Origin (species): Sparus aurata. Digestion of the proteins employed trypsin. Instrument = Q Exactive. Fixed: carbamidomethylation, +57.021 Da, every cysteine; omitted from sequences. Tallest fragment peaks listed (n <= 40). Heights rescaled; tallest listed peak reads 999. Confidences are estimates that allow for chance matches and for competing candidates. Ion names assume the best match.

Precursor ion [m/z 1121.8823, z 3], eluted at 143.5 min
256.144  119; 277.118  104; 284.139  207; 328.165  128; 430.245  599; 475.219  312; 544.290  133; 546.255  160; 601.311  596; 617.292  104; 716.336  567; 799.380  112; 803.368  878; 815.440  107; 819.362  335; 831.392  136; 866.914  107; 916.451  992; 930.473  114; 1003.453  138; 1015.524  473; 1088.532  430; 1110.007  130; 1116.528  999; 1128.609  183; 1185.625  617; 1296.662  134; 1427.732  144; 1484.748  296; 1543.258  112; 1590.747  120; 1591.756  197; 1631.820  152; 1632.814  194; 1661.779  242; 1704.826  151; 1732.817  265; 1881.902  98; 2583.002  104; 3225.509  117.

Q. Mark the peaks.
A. 430.245 -> y3+ +PWK, 544.290 -> y4+ +N, 601.311 -> y5+ +G, 716.336 -> y6+ +N[Deamidated], 803.368 -> y7+ +S, 916.451 -> y8+ +L, 1015.524 -> y9+ +V, 1128.609 -> y10+ +L, 1185.625 -> y11+ +G, 1427.732 -> y13+ +NQ, 1484.748 -> y14+ +G, 1631.820 -> y15+ +F, 819.362 -> b7+, 1003.453 -> b9+ +PS, 1116.528 -> b10+ +I, 1590.747 -> b14+, 1661.779 -> b15+ +A, 831.392 -> b15++, 1732.817 -> b16+ +A, 866.914 -> b16++, 1296.662 -> y12-NH3+, 1110.007 -> b21-NH3++, 1088.532 -> a10+, 1704.826 -> a16+, 256.144 -> internal-PW-CO, 277.118 -> internal-FE, 284.139 -> internal-PW, 475.219 -> internal-PTFE, 546.255 -> internal-PTFEA, 617.292 -> internal-PTFEAA, 1591.756 -> b14+ isotope, 1632.814 -> y15+ isotope

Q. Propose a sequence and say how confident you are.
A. GEDFVDRPSIPTFEAAFGNQGLVLSN[Deamidated]GNPWK
Estimated confidence: near certain, 99%

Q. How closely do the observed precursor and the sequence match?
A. From the calculated m/z, 1121.8809, an error of +1.3 ppm follows.

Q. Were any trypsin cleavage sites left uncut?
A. None present.

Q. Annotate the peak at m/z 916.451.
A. m/z: 916.451 | Ion: y8+ | Description: the last 8 residues (LSNGNPWK), charge 1+

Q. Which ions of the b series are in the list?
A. b7, b9, b10, b14, b15 and b16.